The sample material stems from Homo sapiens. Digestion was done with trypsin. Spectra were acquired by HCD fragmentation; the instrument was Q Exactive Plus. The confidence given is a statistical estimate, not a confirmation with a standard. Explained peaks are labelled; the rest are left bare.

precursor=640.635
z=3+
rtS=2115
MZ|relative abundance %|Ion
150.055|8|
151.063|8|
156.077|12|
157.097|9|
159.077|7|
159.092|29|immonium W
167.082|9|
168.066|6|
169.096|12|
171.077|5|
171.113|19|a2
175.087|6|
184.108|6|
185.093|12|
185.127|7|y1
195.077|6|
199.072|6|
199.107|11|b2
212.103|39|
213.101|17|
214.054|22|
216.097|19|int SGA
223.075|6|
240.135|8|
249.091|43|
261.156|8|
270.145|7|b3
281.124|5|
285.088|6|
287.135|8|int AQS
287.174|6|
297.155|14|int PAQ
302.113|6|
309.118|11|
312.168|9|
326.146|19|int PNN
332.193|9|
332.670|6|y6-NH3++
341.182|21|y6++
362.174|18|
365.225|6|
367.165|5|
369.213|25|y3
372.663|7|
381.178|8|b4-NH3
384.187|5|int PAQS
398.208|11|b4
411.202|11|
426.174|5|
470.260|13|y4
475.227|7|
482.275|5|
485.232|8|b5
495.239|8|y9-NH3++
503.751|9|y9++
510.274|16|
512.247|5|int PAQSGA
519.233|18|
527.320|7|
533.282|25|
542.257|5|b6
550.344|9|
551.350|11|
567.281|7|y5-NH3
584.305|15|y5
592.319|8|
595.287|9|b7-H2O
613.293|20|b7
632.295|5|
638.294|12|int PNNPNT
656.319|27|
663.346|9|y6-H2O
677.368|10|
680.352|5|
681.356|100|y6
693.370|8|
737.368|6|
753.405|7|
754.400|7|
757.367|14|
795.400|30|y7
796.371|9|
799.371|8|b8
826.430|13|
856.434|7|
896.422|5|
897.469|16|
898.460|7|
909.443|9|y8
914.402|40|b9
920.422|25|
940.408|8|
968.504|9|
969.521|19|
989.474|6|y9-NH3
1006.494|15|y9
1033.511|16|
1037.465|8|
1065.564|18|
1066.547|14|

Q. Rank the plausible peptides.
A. TPAQSGAWDPNNPNTPSR(+10.01), probability 0.99